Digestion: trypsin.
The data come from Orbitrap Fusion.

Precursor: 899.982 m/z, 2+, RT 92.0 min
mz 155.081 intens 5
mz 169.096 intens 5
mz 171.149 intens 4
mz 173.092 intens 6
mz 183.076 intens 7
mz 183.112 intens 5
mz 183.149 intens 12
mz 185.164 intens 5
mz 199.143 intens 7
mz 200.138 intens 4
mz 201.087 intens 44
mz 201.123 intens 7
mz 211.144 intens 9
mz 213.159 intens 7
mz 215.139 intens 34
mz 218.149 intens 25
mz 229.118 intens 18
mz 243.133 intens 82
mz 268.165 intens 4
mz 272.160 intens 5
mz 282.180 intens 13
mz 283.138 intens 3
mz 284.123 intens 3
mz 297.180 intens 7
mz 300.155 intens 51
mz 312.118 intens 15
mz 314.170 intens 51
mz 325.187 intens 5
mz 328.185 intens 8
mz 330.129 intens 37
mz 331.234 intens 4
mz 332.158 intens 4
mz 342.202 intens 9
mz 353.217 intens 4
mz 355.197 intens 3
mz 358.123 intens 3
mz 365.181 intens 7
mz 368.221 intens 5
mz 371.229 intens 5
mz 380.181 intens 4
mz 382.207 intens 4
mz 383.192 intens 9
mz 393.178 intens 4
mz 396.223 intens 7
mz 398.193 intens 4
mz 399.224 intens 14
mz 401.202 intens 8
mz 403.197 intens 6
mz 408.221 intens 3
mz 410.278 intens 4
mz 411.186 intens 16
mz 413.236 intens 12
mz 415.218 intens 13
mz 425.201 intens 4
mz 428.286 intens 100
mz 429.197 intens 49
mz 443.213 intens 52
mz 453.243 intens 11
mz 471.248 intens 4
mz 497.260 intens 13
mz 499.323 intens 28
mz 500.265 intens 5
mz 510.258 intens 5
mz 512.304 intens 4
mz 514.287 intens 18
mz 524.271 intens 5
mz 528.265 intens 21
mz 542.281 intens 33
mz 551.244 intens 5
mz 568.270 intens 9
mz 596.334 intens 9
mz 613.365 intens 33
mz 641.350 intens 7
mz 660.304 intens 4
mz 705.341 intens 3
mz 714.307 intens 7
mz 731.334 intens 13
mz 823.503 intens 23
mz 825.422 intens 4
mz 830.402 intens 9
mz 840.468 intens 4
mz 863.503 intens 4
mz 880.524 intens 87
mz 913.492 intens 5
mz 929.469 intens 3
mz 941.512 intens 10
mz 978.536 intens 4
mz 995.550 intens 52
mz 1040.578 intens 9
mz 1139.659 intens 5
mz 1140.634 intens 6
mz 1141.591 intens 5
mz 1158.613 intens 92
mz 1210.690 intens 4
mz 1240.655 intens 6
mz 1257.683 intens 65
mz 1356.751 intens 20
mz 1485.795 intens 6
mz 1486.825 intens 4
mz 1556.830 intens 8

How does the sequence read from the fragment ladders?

Precursor (2+) at m/z 899.982: neutral mass 1797.949 Da.

y fragments, read from the C-terminus, starting with one water and one proton (19.018):
y2 218.149: +199.131 = a gap that could be A + K
y3 331.234: +113.085 = L/I
y4 428.286: +97.052 = P
y5 499.323: +71.037 = A
y6 613.365: +114.042 = N
y8 823.503: +210.138 = a gap that could be L/I + P
y9 880.524: +57.021 = G
y10 995.550: +115.026 = D
y11 1158.613: +163.063 = Y
y12 1257.683: +99.070 = V
y13 1356.751: +99.068 = V
y14 1485.795: +129.044 = E
y15 1556.830: +71.035 = A
From the final y ion to the full peptide (MH+): 242.13 = a gap that could be E + L/I, or K + N

Take a proton (1.007) as the start and read the b series from the N-terminus:
b2 243.133: +242.126 = a gap that could be E + L/I, or K + N
b3 314.170: +71.037 = A
b4 443.213: +129.043 = E
b5 542.281: +99.068 = V
b6 641.350: +99.069 = V

That gives [gap 242.126]AEVVYDG[gap 210.138]NAPL[gap 199.131]; these steps do not settle the rest. Any L could be I.

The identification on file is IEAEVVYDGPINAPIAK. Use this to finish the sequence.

IE accounts for the 242.126 gap (calc. 242.127).
PI accounts for the 210.138 gap (calc. 210.137).
AK accounts for the 199.131 gap (calc. 199.132).
The whole peptide comes to 1797.951 Da, against 1797.949 measured.

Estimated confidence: near certain
Peaks accounted for:
  155.08 int. GP
  169.10 int. AP
  171.15 int. VV-CO
  173.09 int. EA-CO
  183.08 int. EA-H2O
  183.15 int. PI-CO
  199.14 int. VV
  200.14 y2-H2O
  201.09 int. EA
  201.12 y2-NH3
  211.14 int. PI
  215.14 a2
  218.15 y2
  229.12 int. EV
  243.13 b2
  268.17 int. GPI
  282.18 int. API
  283.14 int. NAP
  300.16 int. AEV
  312.12 int. EAE-H2O
  314.17 b3
  325.19 int. PIN
  328.19 int. EVV
  330.13 int. EAE
  331.23 y3
  353.22 int. APIA
  382.21 int. GPIN
  383.19 int. DGPI
  396.22 int. PINA
  399.22 int. AEVV
  410.28 y4-H2O
  415.22 a4
  425.20 b4-H2O
  428.29 y4
  429.20 int. EAEV
  443.21 b4
  499.32 y5
  514.29 a5
  524.27 b5-H2O
  542.28 b5
  596.33 y6-NH3
  613.37 y6
  641.35 b6
  823.50 y8
  863.50 y9-NH3
  880.52 y9
  995.55 y10
  1141.59 y11-NH3
  1158.61 y11
  1240.66 y12-NH3
  1257.68 y12
  1356.75 y13
  1485.80 y14
  1556.83 y15